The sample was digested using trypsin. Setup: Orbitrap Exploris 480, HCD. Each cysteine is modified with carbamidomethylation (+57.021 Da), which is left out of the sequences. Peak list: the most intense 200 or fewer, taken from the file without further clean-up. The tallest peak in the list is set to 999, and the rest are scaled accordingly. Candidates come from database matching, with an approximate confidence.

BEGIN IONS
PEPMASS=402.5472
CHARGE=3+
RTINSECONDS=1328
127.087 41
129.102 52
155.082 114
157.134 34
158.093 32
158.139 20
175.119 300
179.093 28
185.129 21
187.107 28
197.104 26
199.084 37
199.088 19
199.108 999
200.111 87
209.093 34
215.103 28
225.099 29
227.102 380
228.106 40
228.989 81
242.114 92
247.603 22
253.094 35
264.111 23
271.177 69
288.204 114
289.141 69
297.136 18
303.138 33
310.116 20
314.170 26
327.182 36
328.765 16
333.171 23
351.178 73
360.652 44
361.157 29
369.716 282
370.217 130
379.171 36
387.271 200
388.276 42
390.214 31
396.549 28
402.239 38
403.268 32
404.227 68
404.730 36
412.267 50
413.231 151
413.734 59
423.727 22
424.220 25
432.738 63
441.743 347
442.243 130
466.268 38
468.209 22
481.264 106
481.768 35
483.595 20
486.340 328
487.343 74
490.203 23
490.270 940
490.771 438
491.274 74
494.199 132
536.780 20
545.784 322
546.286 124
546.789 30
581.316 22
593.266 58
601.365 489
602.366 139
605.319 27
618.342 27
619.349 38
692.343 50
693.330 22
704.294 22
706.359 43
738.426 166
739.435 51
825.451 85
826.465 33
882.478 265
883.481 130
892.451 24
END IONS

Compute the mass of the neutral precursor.
1204.620 Da, which is the difference m/z − 1.00728 multiplied by 3.

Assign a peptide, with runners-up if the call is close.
{"PEPGSHDVVIR": "99%"}

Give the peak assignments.
| m/z | ion |
|---|---|
| 199.108 | a2 |
| 490.270 | y9^2+ |
| 601.365 | y5 |
| 490.771 | y9^2+ isotope |
| 227.102 | b2 |
| 441.743 | y8^2+ |
| 486.340 | y4 |
| 545.784 | y10-H2O^2+ |
| 175.119 | y1 |
| 369.716 | y6^2+ |
| 882.478 | y8 |
| 387.271 | y3 |
| 738.426 | y6 |
| 413.231 | y7^2+ |
| 602.366 | y5 isotope |
| 494.199 | int. PGSHD |
| 370.217 | y6^2+ isotope |
| 883.481 | y8 isotope |
| 442.243 | y8^2+ isotope |
| 546.286 | y10-H2O^2+ isotope |
| 155.082 | int. PG |
| 288.204 | y2 |
| 481.264 | y9-H2O^2+ |
| 242.114 | int. PGS |
| 200.111 | a2 isotope |
| 825.451 | y7 |
| 491.274 | y9^2+ 2nd isotope |
| 487.343 | y4 isotope |
| 271.177 | y2-NH3 |
| 404.227 | y7-H2O^2+ |
| 432.738 | y8-H2O^2+ |
| 413.734 | y7^2+ isotope |
| 593.266 | int. PGSHDV |
| 739.435 | y6 isotope |
| 360.652 | b7^2+ |
| 388.276 | y3 isotope |
| 127.087 | int. PG-CO |
| 228.106 | b2 isotope |
| 404.730 | y7-H2O^2+ isotope |
| 379.171 | int. PGSH |
| 327.182 | y9^3+ |
| 481.768 | y9-H2O^2+ isotope |
| 253.094 | int. HD |
| 209.093 | b2-H2O |
| 303.138 | b6^2+ |
| 158.093 | y1-NH3 |
| 546.789 | y10-H2O^2+ 2nd isotope |
| 225.099 | int. SH |
| 361.157 | b7^2+ isotope |
| 215.103 | int. DV |
| 187.107 | int. DV-CO |
| 197.104 | int. SH-CO |
| 314.170 | int. DVV |
| 468.209 | b5 |